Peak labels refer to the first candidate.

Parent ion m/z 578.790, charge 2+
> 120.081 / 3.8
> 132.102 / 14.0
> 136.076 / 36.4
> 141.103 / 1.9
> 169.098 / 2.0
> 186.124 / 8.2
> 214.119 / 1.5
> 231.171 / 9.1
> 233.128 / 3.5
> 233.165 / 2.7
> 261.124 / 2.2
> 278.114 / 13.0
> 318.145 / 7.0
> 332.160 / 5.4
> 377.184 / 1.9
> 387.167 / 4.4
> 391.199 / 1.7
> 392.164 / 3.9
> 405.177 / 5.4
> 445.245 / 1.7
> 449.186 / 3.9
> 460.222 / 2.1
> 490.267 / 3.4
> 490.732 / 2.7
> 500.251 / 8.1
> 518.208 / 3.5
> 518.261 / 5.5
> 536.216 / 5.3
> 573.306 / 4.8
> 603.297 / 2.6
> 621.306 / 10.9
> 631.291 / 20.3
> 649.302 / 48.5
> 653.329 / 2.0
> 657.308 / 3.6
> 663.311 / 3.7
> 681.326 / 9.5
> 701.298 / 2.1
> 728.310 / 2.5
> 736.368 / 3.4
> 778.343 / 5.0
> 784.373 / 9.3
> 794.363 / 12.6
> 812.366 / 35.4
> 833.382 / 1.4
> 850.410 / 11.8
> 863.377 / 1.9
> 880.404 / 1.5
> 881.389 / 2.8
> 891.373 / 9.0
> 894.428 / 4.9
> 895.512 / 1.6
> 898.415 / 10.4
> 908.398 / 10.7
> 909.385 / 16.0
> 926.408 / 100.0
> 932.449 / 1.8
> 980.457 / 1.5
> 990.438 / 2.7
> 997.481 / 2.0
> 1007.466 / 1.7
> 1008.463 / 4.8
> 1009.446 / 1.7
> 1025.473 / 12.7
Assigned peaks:
132.102,y1
231.171,y2
392.164,b3
449.186,b4
536.216,b5
649.302,b6
812.366,b7
926.408,b8
1025.473,b9
490.267,y4-18
518.208,b5-18
631.291,b6-18
908.398,b8-18
909.385,b8-17
1007.466,b9-18
621.306,a6
784.373,a7
898.415,a8
997.481,a9
186.124,int(NV-28)
214.119,int(NV)
233.128,int(PY-28)
261.124,int(PY)
278.114,int(YN)
318.145,int(PYG)
377.184,int(YNV)
391.199,int(LYN)
405.177,int(PYGS)
518.261,int(PYGSL)
681.326,int(PYGSLY)
136.076,imm(Y)
Potential peptides: {"MPYGSLYNVL": "almost certain"}
Modified residues: none | Molecular formula: C54H81N11O15S | Share of listed intensity explained: 77% | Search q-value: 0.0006 | Protein match: Scaffold protein ILK (ILK, Q13418) | Protein positions: 272-281 | Organism: Homo sapiens | Order not fixed by the main ion series: M1-Y3

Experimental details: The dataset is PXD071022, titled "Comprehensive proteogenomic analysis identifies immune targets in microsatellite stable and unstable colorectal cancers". The sample under study is from Homo sapiens. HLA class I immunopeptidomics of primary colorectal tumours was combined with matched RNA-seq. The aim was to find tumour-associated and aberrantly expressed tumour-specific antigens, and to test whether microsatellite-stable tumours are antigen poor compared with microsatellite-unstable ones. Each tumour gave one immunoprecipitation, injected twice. Sample conditions: material: primary tumor tissue (rectum); clinical group: rectum adenocarcinoma; extract: HLA class I peptides (W6/32 immunoprecipitation). Digestion enzyme: none used. Spectra from Orbitrap Ascend.